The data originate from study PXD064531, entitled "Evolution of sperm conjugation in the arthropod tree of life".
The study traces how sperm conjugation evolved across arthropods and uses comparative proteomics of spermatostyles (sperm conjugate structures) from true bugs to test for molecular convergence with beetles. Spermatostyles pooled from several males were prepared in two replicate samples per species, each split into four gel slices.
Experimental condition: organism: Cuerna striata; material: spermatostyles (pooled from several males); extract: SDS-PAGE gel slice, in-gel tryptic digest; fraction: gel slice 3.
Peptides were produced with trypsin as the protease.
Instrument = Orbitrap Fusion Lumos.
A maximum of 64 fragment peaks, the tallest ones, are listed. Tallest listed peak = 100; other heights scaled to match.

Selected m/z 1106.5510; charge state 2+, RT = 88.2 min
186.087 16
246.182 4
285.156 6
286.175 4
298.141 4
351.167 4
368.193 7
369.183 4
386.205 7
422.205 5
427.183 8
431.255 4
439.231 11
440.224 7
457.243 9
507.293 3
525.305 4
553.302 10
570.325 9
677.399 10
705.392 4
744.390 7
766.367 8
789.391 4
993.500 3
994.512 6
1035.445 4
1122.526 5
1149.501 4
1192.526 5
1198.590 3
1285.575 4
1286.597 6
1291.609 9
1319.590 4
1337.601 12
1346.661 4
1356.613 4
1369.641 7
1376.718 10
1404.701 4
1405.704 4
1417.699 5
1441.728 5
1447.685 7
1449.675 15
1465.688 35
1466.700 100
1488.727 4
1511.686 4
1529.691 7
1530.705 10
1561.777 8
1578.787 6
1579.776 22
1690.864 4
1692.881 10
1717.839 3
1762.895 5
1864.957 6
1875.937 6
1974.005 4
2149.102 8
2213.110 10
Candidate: ANVTALLPM[+15.9949]YENLPSENAVK and a sodium ion in place of a proton (+21.982 Da), position not fixed by the fragments, probability 85% or none of these, probability 15%
Source protein: Cytosol aminopeptidase domain-containing protein (g.27273, A0A1B6GLC1); Measured neutral mass: 2211.087 Da
Fragment assignments: b2 186.087, y2 246.182, b3 285.156, int. TAL 286.175, b4-H2O 368.193, b4 386.205, b5-H2O 439.231, b5 457.243, b6-NH3 553.302, b6 570.325, y7 766.367, y9 993.500, y13-CH4SO 1465.688, y13-H2O 1511.686, y13 1529.691, y13 13C 1530.705, y14-CH4SO 1578.787, b16-CH4SO 1717.839, y16-CH4SO 1762.895